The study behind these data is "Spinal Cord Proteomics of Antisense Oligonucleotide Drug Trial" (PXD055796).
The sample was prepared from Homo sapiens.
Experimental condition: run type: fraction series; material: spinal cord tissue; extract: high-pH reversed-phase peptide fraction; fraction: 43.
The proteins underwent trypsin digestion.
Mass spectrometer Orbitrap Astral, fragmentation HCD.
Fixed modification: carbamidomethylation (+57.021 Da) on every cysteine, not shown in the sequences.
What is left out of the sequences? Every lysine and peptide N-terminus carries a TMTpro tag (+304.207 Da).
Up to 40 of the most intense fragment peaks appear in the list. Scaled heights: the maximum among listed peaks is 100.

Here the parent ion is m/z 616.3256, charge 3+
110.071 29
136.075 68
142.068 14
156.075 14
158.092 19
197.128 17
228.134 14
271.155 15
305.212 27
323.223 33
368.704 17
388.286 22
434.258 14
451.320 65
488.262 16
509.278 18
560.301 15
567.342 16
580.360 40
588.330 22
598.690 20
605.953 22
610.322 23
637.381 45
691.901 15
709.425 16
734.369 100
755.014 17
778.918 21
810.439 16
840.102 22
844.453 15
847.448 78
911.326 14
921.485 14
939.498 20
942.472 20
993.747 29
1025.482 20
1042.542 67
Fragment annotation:
y1 +K	451.320
y2 +E	580.360
y3 +G	637.381
b4	734.369
b5 +L	847.448
precursor-H2O+++	610.322
Imm-Y	136.075
whole tag	305.212
Proposed peptide: DAQDLYEAGEK (0.99)
Formula: C68[13C]14H129N15[15N]4O28 | Error: -3.0 ppm | Source protein: Annexin A4 (ANXA4, P09525) | Residues: 174-184 | Measured neutral mass: 1845.955 Da | Termini: one end was not made by the enzyme